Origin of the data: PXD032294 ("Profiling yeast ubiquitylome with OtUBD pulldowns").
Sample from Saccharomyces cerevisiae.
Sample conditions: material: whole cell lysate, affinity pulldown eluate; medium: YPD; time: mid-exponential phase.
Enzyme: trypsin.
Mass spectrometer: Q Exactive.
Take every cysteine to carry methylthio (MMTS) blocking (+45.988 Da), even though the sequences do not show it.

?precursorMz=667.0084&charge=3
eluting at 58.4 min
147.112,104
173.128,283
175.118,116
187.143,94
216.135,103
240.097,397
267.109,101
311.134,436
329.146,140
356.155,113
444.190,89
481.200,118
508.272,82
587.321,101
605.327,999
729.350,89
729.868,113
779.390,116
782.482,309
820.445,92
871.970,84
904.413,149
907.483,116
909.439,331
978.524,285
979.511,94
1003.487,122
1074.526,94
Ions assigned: y1 at 147.112; y4 at 508.272; y5 at 605.327; y7 at 820.445; y8 at 907.483; y9 at 978.524; y13++ at 729.868; y14++ at 779.390; b3 at 329.146; y5-H2O at 587.321; b2-H2O at 240.097; b3-H2O at 311.134; b8-H2O at 904.413; b9-H2O at 1003.487; b10-H2O at 1074.526; internal SK at 216.135; internal HE at 267.109; internal VHED at 481.200
Candidate peptides:
1. EQAIVHEDVASSKPPTYK, probability 0.99
Mods: none | Precursor error: -1.2 ppm | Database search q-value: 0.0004 | Source protein: Oxysterol-binding protein homolog 2 (OSH2, Q12451) | Species: Saccharomyces cerevisiae | Measured neutral mass: 1998.003 Da | Stretches of unproven order: E1-A3, H6-V9, S12-K13, P15-Y17